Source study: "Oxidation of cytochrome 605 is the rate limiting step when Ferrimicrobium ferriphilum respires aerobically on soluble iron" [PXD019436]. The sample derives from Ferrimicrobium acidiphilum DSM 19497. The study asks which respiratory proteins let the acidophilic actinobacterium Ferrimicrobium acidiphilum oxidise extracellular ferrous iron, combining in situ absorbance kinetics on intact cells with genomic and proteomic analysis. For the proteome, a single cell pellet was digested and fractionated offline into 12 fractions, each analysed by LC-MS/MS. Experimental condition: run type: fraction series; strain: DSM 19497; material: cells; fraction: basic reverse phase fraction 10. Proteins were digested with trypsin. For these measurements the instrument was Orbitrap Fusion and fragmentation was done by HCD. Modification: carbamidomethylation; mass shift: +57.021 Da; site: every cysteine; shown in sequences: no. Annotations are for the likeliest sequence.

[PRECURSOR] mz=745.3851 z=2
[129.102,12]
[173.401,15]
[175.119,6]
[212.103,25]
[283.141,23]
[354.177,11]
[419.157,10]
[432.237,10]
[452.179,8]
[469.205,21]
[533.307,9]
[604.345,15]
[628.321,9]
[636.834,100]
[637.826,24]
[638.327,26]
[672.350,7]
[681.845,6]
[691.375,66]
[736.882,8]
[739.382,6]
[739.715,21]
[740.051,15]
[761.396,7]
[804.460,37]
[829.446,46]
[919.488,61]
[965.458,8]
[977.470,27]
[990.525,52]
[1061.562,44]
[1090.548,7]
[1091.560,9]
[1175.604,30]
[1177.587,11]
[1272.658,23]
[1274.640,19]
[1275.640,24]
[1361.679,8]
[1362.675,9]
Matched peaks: {"175.12": "y1", "432.24": "y3", "761.40": "y6", "977.47": "y8", "1090.55": "y9", "1177.59": "y10", "1274.64": "y11", "637.83": "y11 2+", "1361.68": "y12", "638.33": "y11 2+ 13C", "1091.56": "y9 13C", "1275.64": "y11 13C", "1362.68": "y12 13C"}
Sequence: KSPSISETLDWAR, probable, 90%
Molecular formula: C65H104N18O22
Calculated monoisotopic mass: 1488.7573 Da
Cleavages seen: 8 of 12
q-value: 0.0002
From protein: Replication factor C large subunit (FEAC_00500, A0A0D8FXW2)
Residues: 229-241
Species: Ferrimicrobium acidiphilum
Observed mass: 1488.756 Da
Another precursor seems to contribute: FAPNAADISASVTAR/2 at m/z 745.88, with y5 533.31, y6 604.35, y7 691.38, y8 804.46, y9 919.49, y10 990.53, y11 1061.56, y12 1175.60, y13 1272.66